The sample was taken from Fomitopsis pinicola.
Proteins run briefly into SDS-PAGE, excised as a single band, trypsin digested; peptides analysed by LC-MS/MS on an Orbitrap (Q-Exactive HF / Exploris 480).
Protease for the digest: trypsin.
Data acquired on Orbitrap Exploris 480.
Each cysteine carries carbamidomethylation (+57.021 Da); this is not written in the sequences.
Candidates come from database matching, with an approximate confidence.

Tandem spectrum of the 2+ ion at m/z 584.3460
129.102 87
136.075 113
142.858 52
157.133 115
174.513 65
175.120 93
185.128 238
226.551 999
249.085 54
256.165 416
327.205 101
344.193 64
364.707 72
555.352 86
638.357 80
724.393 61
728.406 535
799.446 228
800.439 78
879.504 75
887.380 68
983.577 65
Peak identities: 157.133 (a(2)) | 175.120 (y(1)) | 185.128 (b(2)) | 256.165 (b(3)) | 327.205 (internal-AALA) | 364.707 (y(7)++) | 728.406 (y(7)) | 799.446 (y(8)) | 983.577 (y(10))
Leading candidate: LAALAPTAVANR, 0.90
Modifications: none | Formula: C51H90N16O15 | Precursor error: +0.2 ppm | Share of listed intensity explained: 50% | Bond coverage: 5 of 11 | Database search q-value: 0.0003